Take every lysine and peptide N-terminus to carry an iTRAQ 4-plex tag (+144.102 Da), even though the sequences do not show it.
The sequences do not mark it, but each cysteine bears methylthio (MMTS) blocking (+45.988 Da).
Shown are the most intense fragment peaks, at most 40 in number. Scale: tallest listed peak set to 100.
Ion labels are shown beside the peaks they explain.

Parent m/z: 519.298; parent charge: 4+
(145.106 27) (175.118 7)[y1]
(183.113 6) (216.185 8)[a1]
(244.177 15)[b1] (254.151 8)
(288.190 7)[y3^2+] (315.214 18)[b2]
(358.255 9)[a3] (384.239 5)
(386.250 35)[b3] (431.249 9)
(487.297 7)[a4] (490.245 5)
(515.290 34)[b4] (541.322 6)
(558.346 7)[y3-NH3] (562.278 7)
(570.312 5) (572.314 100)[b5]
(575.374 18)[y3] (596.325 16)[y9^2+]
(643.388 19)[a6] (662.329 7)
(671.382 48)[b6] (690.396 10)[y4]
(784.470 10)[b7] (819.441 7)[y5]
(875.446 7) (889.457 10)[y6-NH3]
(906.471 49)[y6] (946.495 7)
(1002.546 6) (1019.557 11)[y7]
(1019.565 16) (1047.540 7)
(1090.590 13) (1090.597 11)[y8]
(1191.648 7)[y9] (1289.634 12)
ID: VAAEGVIVTALSEDQKR [99%]
Elemental formula: C84[13C]6H156N24[15N]2O29; Share of listed intensity explained: 75%; Cleavages seen: 15 of 16; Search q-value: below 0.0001; Source protein: Elongation factor Ts (tsf, B5EQP9); Protein's organism: Acidithiobacillus ferrooxidans

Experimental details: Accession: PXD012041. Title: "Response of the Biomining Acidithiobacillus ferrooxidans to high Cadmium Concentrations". The analysed material came from Acidithiobacillus ferrooxidans ATCC 53993. Conditions of this sample: strain: ATCC 53993; material: cells; itraq mix: control (114), adapted to 100 mM CdSO4 (115), 60 min shock in 75 mM CdSO4 (116). Protease used: trypsin. Instrument of acquisition: TripleTOF 5600.